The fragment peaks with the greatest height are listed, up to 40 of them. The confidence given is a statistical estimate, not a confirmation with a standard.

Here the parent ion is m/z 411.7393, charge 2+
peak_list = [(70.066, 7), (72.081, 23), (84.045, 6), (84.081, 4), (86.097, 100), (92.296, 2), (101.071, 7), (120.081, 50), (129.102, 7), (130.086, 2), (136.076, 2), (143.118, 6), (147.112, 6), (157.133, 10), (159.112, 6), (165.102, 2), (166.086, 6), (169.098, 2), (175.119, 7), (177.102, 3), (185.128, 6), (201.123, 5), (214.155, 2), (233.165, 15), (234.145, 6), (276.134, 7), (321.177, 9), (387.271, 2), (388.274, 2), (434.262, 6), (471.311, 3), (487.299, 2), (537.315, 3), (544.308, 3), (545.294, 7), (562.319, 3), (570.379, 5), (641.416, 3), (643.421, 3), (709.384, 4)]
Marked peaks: 84.045: immonium Q-17; 84.081: immonium K-17; 86.097: immonium L/I; 101.071: immonium Q; 120.081: immonium F; 129.102: y_1-18; 130.086: y_1-17; 147.112: y_1; 201.123: int(LS); 233.165: a_2; 234.145: y_2; 276.134: int(FQ); 321.177: y_3; 434.262: y_4; 544.308: y_5-18; 545.294: y_5-17; 562.319: y_5; 709.384: y_6
Proposed sequence: LFQLSSK - secure
Modifications: none
Precursor mass error: -0.8 ppm
Explained intensity: 69%
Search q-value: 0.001
Residues the ladder does not order: none

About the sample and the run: Proteins were subjected to digestion with trypsin. The fragmentation method was HCD.